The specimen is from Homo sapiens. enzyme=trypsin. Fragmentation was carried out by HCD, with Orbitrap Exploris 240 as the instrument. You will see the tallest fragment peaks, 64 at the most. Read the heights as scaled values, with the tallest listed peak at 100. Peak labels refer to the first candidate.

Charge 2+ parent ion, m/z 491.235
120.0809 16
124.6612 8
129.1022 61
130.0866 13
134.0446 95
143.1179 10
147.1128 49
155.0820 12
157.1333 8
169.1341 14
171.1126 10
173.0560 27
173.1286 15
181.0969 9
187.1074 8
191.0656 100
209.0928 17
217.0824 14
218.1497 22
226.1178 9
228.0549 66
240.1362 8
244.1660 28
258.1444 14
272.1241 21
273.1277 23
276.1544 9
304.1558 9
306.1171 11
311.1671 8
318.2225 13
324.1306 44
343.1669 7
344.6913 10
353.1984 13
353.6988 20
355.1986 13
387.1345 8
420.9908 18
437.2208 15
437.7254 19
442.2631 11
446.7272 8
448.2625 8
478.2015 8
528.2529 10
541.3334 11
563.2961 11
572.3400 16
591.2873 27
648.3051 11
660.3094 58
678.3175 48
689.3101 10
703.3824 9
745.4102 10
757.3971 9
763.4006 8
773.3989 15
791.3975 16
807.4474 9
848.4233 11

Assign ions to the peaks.
y(1) +D 134.0446 | y(2) +G 191.0656 | b(3) +GEH 324.1306 | b(5) +PG 478.2015 | b(6) +L 591.2873 | b(7) +S 678.3175 | b(8) +I 791.3975 | b(9) +G 848.4233 | y(2)-H2O 173.0560 | b(3)-H2O 306.1171 | b(7)-H2O 660.3094 | b(8)-H2O 773.3989 | int GLS 258.1444 | int PGLS 355.1986

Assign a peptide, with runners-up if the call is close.
GEHPGLSIGD (very high)

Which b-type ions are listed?
b3, b5, b6, b7, b8 and b9.